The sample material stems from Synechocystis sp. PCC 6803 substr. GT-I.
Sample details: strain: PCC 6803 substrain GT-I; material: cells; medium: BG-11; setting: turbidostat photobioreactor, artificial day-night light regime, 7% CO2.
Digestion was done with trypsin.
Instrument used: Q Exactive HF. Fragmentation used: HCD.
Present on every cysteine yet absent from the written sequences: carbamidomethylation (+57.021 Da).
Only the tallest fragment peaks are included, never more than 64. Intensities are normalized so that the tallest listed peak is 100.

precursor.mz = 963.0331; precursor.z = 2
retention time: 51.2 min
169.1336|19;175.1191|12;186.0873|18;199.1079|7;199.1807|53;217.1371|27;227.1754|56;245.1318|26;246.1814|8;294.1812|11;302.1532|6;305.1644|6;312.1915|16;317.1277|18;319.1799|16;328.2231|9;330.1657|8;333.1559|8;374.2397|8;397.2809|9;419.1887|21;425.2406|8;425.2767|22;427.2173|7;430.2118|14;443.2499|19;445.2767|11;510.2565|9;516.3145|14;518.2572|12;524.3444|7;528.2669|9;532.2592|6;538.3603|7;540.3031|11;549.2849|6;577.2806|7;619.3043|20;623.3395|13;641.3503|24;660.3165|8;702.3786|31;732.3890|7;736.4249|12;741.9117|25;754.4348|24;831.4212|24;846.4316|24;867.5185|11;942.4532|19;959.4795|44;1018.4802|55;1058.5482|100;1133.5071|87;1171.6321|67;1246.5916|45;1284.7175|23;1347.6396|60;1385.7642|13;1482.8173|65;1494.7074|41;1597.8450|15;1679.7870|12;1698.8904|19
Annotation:
246.18,y2
374.24,y3
445.28,y4
516.31,y5
702.38,y7
831.42,y8
959.48,y9
1058.55,y10
1171.63,y11
1284.72,y12
1385.76,y13
1482.82,y14
741.91,y14(2+)
1597.85,y15
1698.89,y16
227.18,b2
328.22,b3
443.25,b4
540.30,b5
641.35,b6
754.43,b7
867.52,b8
942.45,y9-17
425.24,b4-18
623.34,b6-18
736.42,b7-18
199.18,a2
199.11,internal PT
294.18,internal PTL-18
312.19,internal PTL
330.17,internal LTD
425.28,internal PTLI
427.22,internal LTDP
524.34,internal PTLIV
Match: ILTDPTLIVQEGEAAQVK
Match probability: 99%
Modified residues: none | Chemical formula: C85H145N21O29 | Monoisotopic mass: 1924.0517 Da | Error: -0.0 ppm | Matched intensity: 57% | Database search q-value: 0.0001 | Source protein: General secretion pathway protein D (gspD, P74189) | Protein's organism: Synechocystis sp. | Order not shown by the fragments: G12-E13, V17-K18